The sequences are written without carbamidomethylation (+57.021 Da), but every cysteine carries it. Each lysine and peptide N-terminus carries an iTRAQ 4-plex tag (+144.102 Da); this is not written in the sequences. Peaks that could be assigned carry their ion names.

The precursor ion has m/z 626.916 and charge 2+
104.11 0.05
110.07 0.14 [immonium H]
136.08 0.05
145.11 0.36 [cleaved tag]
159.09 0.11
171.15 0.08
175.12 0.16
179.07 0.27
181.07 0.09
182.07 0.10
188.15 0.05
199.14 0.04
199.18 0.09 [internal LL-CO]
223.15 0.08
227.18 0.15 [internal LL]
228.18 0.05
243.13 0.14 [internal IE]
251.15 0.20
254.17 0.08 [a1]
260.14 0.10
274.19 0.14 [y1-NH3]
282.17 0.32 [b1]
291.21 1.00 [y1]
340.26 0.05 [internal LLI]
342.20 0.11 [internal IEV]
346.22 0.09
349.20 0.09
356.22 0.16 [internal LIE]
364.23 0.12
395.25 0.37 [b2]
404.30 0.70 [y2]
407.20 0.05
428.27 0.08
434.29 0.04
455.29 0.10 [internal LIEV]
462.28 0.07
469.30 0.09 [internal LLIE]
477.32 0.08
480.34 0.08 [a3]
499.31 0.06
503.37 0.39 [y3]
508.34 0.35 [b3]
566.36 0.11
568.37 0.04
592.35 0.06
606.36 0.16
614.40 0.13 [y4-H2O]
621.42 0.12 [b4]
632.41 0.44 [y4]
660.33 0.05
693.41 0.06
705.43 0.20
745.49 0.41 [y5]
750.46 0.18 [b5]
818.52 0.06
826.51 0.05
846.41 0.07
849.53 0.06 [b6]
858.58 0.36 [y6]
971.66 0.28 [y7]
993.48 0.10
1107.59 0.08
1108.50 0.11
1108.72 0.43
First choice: HLLIEVIK - confident, 99%
Mods: only the fixed ones | Formula: C54[13C]6H105N13[15N]2O13 | Bonds covered: 7 of 7 | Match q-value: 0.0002 | Source protein: Insulin-like peptide INSL6 (Insl6, Q9QY05) | Location: 36-43 | Taxon: Mus musculus | Neutral mass: 1251.817 Da

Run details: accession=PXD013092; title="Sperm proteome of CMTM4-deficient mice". Sampled organism(s): Mus musculus. The sample: material: sperm; itraq mix: Cmtm4 knockout and wild type. Digestion was done with trypsin. MS/MS acquired on Q Exactive.